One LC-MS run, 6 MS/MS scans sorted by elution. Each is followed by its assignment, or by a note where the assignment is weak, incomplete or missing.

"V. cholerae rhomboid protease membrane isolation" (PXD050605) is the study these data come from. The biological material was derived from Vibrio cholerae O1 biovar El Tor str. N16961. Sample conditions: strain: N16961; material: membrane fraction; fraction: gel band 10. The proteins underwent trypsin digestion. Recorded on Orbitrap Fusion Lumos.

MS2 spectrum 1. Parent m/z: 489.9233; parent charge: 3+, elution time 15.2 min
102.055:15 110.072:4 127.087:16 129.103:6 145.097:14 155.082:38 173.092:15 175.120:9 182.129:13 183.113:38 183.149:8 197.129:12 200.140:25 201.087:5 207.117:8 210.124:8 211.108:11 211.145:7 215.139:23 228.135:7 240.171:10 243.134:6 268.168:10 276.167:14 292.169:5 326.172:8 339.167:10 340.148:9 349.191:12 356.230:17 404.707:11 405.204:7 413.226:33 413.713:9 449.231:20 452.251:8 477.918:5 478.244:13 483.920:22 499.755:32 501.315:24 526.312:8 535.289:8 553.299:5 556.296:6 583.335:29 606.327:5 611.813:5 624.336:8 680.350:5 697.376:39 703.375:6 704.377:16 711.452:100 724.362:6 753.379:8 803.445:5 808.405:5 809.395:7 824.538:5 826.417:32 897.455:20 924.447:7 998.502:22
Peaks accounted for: 175.120 is y1 +R; 276.167 is y2 +T; 413.226 is y3 +H; 207.117 is y3^2+; 526.312 is y4 +L; 583.335 is y5 +G; 292.169 is y5^2+; 697.376 is y6 +N; 349.191 is y6^2+; 826.417 is y7 +E; 413.713 is y7^2+; 897.455 is y8 +A; 449.231 is y8^2+; 998.502 is y9 +T; 499.755 is y9^2+; 556.296 is y10^2+ +I; 228.135 is b2 +QV; 680.350 is y6-NH3; 808.405 is y7-H2O; 809.395 is y7-NH3; 404.707 is y7-H2O^2+; 405.204 is y7-NH3^2+; 611.813 is y11-H2O^2+; 210.124 is b2-H2O; 211.108 is b2-NH3; 339.167 is b3-H2O; 340.148 is b3-NH3; 452.251 is b4-H2O; 553.299 is b5-H2O; 624.336 is b6-H2O; 753.379 is b7-H2O; 924.447 is b9-H2O; 200.140 is a2; 483.920 is p-H2O^3+; 145.097 is internal-TA-CO; 155.082 is internal-TA-H2O; 173.092 is internal-TA; 197.129 is internal-IT-H2O; 201.087 is internal-AE; 215.139 is internal-IT; 243.134 is internal-EI; 102.055 is immonium E; 110.072 is immonium H
Proposed peptides:
1. QVEITAENGLHTR [0.99]

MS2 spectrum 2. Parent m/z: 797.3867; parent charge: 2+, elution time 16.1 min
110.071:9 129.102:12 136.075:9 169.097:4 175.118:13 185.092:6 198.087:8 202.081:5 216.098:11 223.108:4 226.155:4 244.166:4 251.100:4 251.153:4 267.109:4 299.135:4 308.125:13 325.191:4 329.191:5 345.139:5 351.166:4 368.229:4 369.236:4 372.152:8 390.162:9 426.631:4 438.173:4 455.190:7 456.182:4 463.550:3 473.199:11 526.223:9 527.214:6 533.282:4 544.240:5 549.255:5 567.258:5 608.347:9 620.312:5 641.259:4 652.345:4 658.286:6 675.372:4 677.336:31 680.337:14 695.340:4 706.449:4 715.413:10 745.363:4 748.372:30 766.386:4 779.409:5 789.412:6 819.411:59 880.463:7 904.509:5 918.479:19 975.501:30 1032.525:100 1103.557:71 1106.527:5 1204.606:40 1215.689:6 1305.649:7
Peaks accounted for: 175.118 is y1 +R; 329.191 is y3 +GP; 533.282 is y5 +GF; 620.312 is y6 +S; 677.336 is y7 +G; 748.372 is y8 +A; 819.411 is y9 +A; 918.479 is y10 +V; 975.501 is y11 +G; 1032.525 is y12 +G; 1103.557 is y13 +A; 1204.606 is y14 +T; 1305.649 is y15 +T; 390.162 is b4; 372.152 is b4-H2O; 473.199 is b5-H2O; 544.240 is b6-H2O; 198.087 is internal-NT-H2O; 202.081 is internal-SN; 216.098 is internal-NT
Proposed peptides:
1. SSNTTAGGVAAGSGFGPR [0.99]

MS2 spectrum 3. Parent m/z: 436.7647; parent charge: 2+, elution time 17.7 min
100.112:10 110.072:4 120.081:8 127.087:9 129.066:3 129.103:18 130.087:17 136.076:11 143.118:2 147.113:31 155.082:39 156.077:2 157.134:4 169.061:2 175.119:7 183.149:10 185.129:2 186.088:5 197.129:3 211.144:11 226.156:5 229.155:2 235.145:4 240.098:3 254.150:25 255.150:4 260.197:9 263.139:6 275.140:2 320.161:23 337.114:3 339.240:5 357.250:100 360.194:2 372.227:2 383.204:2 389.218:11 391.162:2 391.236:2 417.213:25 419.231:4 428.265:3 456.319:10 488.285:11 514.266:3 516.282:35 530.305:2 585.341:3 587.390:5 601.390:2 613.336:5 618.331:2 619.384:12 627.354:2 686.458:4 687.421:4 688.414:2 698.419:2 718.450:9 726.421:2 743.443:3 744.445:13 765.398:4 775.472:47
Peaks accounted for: 147.113 is y1 +K; 260.197 is y2 +L; 357.250 is y3 +P; 456.319 is y4 +V; 619.384 is y5 +Y; 718.450 is y6 +V; 775.472 is y7 +G; 155.082 is b2 +PG; 254.150 is b3 +V; 417.213 is b4 +Y; 516.282 is b5 +V; 613.336 is b6 +P; 726.421 is b7 +L; 129.103 is y1-H2O; 130.087 is y1-NH3; 339.240 is y3-H2O; 127.087 is a2; 226.156 is a3; 389.218 is a4; 488.285 is a5; 585.341 is a6; 698.419 is a7; 183.149 is internal-PL-CO; 197.129 is internal-VP; 211.144 is internal-PL; 235.145 is internal-VY-CO; 263.139 is internal-VY; 320.161 is internal-GVY; 360.194 is internal-YVP; 419.231 is internal-GVYV; 136.076 is immonium Y
Proposed peptides:
1. PGVYVPLK [0.99]

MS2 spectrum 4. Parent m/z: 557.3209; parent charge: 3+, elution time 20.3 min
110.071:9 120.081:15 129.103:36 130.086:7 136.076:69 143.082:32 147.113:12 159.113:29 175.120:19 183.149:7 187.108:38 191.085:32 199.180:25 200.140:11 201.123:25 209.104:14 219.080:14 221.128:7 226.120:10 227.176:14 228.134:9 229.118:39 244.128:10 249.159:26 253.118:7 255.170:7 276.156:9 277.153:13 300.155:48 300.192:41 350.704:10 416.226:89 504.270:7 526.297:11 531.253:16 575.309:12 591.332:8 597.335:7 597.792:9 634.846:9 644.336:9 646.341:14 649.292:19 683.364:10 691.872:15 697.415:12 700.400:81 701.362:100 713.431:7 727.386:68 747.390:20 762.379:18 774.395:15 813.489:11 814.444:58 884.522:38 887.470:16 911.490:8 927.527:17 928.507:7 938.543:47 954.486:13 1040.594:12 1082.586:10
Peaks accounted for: 175.120 is y1 +R; 713.431 is y6; 938.543 is y9 +PGA; 591.332 is y11^2+ +DK; 697.415 is y13^2+ +LV; 277.153 is b2 +IY; 683.364 is b13-NH3^2+; 249.159 is a2; 136.076 is immonium Y
Proposed peptides:
1. IYLVDKPGAPQSIIR [0.40]

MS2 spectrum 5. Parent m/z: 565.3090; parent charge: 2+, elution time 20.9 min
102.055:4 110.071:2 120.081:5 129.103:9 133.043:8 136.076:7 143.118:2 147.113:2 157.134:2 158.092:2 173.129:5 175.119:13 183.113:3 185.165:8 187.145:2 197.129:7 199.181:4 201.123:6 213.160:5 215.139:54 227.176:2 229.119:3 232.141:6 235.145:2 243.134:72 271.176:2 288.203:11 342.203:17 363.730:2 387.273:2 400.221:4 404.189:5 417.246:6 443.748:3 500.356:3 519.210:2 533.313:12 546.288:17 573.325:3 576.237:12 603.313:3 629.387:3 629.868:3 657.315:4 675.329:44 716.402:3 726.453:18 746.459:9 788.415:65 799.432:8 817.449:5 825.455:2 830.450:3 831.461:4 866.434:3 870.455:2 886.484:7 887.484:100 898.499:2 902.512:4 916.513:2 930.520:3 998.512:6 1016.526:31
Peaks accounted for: 175.119 is y1 +R; 288.203 is y2 +I; 387.273 is y3 +V; 500.356 is y4 +L; 726.453 is y6 +PE; 363.730 is y6^2+; 886.484 is y7 +C(cam); 443.748 is y7^2+; 243.134 is b2 +EI; 158.092 is y1-NH3; 271.176 is y2-NH3; 102.055 is a1; 215.139 is a2; 342.203 is internal-ELV; 133.043 is immonium C(cam); 887.484 is y7 13C
Proposed peptides:
1. EIC(cam)PELVIR picked at isotope +1 [0.99]

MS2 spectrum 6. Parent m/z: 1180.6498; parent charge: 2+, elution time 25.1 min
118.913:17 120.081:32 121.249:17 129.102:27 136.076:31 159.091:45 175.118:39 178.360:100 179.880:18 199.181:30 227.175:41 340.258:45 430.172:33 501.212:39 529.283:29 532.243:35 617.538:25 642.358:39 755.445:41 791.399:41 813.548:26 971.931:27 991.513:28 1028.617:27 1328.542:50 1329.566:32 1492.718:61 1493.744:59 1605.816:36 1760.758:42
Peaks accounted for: 791.399 is y7; 991.513 is y9 +TV; 1492.718 is y14; 1605.816 is y15 +I; 227.175 is b2 +LL; 340.258 is b3 +I; 642.358 is b7; 755.445 is b8 +I; 129.102 is y1-H2O; 199.181 is a2; 136.076 is immonium Y
Proposed peptides:
1. LLIMGGGIIGLEMATVYHSLGSK [0.90]